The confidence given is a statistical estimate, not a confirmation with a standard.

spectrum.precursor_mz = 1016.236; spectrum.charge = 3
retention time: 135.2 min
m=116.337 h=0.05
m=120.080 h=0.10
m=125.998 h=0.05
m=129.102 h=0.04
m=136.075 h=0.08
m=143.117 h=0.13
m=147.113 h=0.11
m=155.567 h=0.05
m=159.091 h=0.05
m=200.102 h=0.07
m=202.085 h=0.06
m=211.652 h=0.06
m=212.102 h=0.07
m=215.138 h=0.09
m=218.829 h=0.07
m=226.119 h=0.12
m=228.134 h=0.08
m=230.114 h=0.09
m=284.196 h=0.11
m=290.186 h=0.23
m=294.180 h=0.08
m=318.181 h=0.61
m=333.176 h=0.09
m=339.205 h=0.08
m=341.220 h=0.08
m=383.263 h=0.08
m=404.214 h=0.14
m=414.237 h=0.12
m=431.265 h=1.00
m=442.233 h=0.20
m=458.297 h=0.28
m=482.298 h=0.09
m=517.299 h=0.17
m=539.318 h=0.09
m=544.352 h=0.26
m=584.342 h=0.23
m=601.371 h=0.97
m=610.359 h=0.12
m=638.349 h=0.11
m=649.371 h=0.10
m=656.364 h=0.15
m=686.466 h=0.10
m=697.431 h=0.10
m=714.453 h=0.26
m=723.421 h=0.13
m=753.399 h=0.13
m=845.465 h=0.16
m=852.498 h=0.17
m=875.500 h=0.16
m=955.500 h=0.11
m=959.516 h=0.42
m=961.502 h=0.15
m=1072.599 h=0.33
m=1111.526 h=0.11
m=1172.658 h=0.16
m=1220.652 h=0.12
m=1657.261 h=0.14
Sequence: EIAGAITPVPGGVGPLTITMVLNNTLLAE[Carbamidomethyl]K
Assignment confidence: 40%
Could also be: none of these (60%)
Annotated peaks:
y_1-H2O	129.102
y_1	147.113
AGA internal	200.102
PGG internal	212.102
a_2	215.138
PVP internal	294.180
y_2	333.176
y_3	404.214
y_7-H2O++	414.237
b_5	442.233
y_4	517.299
b_7-H2O	638.349
b_7	656.364
b_8	753.399
y_7	845.465
b_9	852.498
y_8	959.516
y_9	1072.599

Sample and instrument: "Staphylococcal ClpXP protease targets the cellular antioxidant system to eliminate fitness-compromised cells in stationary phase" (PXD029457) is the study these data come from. The biological material was derived from Staphylococcus aureus. Peptides were generated by digestion with trypsin. The mass spectrometer used for acquisition was Orbitrap Fusion Lumos.